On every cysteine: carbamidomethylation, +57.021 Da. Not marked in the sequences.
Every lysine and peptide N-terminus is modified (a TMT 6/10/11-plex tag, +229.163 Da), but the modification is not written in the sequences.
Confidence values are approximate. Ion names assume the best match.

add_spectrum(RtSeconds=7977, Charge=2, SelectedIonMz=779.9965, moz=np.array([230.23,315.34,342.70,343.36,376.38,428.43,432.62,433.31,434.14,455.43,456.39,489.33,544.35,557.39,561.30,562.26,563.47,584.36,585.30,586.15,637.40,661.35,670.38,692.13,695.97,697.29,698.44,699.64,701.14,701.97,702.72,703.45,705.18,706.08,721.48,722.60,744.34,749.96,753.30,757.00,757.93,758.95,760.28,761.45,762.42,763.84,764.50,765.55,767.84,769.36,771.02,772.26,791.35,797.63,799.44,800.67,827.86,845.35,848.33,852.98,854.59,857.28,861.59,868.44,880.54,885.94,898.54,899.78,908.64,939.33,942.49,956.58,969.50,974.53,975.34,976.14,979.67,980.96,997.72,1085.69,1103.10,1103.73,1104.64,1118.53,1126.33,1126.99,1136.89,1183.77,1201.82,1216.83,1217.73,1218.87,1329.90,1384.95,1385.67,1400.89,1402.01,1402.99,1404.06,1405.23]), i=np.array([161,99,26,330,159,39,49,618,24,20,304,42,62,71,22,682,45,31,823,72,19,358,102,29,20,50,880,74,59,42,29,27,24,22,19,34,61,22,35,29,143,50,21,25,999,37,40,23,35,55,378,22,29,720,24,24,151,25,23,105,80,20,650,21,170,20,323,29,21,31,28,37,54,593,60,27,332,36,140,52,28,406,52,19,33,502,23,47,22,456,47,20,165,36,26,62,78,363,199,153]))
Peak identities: 376.38 [y1 +K]; 433.31 [y2 +G]; 562.26 [y3 +E]; 661.35 [y4 +V]; 762.42 [y5 +T]; 861.59 [y6 +V]; 974.53 [y7 +L]; 1103.73 [y8 +E]; 1216.83 [y9 +L]; 343.36 [b1 +L]; 456.39 [b2 +L]; 585.30 [b3 +E]; 698.44 [b4 +L]; 797.63 [b5 +V]; 898.54 [b6 +T]; 997.72 [b7 +V]; 1183.77 [b9 +EG]; 544.35 [y3-18]; 956.58 [y7-18]; 1085.69 [y8-18]; 880.54 [b6-18]; 979.67 [b7-18]; 315.34 [a1]; 428.43 [a2]; 557.39 [a3]; 670.38 [a4]; 771.02 [prec-18^2]; 434.14 [y2 iso1]; 586.15 [b3 iso1]; 975.34 [y7 iso1]; 1104.64 [y8 iso1]; 1217.73 [y9 iso1]
Match: LLELVTVEGK - 99%
Formula: C66[13C]8H129N13[15N]2O20
Calculated monoisotopic mass: 1557.9747 Da
Mass error: +2.4 ppm
Intensity explained: 72%
Cleavages seen: 9 of 9
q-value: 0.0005
Source protein: RanBD1 domain-containing protein (PAPYR_7773, A0ABQ8UEI1)
Neutral mass: 1557.978 Da
Order not shown by the fragments: none

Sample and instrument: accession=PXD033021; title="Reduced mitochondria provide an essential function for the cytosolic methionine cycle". The sample originates from Paratrimastix pyriformis. Experimental condition: material: cells; tmt channels: differential centrifugation subcellular fractions (LOPIT). The digest was prepared with trypsin. The peptide ions were fragmented by CID; the mass spectrometer was Orbitrap Fusion. MS2 resolution: low (0.5 m/z tolerance).